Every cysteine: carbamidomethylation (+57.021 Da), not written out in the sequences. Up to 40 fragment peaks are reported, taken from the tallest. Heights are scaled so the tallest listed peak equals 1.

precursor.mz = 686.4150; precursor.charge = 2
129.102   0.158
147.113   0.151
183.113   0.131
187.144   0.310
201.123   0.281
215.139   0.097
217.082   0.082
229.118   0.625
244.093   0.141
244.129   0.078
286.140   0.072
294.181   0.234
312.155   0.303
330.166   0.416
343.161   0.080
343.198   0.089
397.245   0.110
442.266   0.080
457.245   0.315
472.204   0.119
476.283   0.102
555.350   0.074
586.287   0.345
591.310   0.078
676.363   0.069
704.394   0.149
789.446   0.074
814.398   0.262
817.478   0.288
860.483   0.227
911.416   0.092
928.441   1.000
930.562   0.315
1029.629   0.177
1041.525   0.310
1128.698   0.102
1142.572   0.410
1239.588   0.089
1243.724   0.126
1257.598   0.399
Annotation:
y4 476.283
y5 591.310
y6 704.394
y7 817.478
y8 930.562
y9 1029.629
y10 1128.698
y11 1243.724
b2 244.129
b3 343.198
b4 442.266
b5 555.350
Putative peptide: KDVVILLDSITR (prob. 0.99)
Molecular formula: C61H110N16O19
Calculated monoisotopic mass: 1370.8133 Da
Error: +1.6 ppm
Explained intensity: 19%
Order taken from the database: S9-R12
Further peaks fit a co-eluting peptide: IDTLNEVEYFK (2+, m/z 685.85): y1 147.113, b2 229.118, y2 294.181, b3 330.166, y3 457.245, y4 586.287, y6 814.398, y7 928.441, y8 1041.525, y9 1142.572, y10 1257.598

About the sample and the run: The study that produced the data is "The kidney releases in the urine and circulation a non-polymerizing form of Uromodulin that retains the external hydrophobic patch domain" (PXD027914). Sample conditions: organism: Homo sapiens; method: Orbitrap Fusion Lumos, trypsin digest, EThcD. Cleaved with trypsin. Peptides were fragmented with HCD.